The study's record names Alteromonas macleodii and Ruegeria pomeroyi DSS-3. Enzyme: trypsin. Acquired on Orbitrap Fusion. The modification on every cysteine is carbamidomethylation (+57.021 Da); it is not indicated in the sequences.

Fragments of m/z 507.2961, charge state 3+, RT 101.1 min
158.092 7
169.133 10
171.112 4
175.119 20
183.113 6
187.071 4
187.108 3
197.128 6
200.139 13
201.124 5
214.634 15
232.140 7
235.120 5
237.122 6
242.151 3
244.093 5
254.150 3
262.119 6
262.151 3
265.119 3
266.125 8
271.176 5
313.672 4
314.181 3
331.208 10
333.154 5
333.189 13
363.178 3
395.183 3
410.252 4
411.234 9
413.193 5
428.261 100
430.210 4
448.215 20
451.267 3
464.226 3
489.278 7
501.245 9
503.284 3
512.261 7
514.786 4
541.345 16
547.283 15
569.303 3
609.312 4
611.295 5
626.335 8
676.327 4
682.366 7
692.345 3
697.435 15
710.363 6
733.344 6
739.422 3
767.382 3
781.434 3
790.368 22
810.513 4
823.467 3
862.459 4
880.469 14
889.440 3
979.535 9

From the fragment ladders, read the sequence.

Precursor record: m/z 507.2961 | charge 3+ | neutral mass 1518.866 Da.

The y series goes from the C-terminus, and its starting value is water plus a proton (19.018):
y1 175.119: +156.101 = R
y2 232.140: +57.021 = G
y3 331.208: +99.068 = V
y4 428.261: +97.053 = P
y5 541.345: +113.084 = L/I
y? 697.435: +156.090 = a gap that could be R, or G + V
y? 810.513: +113.078 = L/I
Intact peptide (MH+) less the final y ion: 709.36 = an unassigned stretch

b ions in order from the N-terminus, measured from a proton (1.007):
b? 464.226: +463.219 = an unassigned stretch
b? 611.295: +147.069 = F
b? 710.363: +99.068 = V
b? 880.469: +170.106 = a gap that could be A + V, or G + L/I
b? 979.535: +99.066 = V

Between the cleavages of b 880.469 and y 697.435, by the precursor mass: 57.02 = G

Result: [gap 463.219]FVLGVLPVGR, incomplete where a mass is shown. Leu and Ile weigh the same, so both are written L.

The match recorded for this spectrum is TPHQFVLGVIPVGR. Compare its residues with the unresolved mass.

TPHQ accounts for the 463.219 gap (calc. 463.218).
The peptide's calculated mass is 1518.867 Da.

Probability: 99%
Annotated peaks: y1 at 175.119, y2 at 232.140, y3 at 331.208, y4 at 428.261, y4 2+ at 214.634, y5 at 541.345, y5 2+ at 271.176, y7 at 697.435, y8 at 810.513, b4 at 464.226, b5 at 611.295, b6 at 710.363, b8 at 880.469, b9 at 979.535, y1-NH3 at 158.092, y3-NH3 at 314.181, y4-H2O at 410.252, y4-NH3 at 411.234, b6-H2O at 692.345, b8-H2O at 862.459, a2 at 171.112, a6 at 682.366, int PV-CO at 169.133, int PV at 197.128, int PH at 235.120, int PVG at 254.150, int HQ at 266.125, int PHQ at 363.178, int HQF at 413.193, int HQFV at 512.261, int PHQFV at 609.312
Probably mixed in: FNALSVVGGEVDASR, charge 3, m/z 507.59; its peaks: b2 at 262.119, y2 at 262.151, b3 at 333.154, y3 at 333.189, y4 at 448.215, y5 at 547.283, y6 at 676.327, y7 at 733.344, y8 at 790.368, y9 at 889.440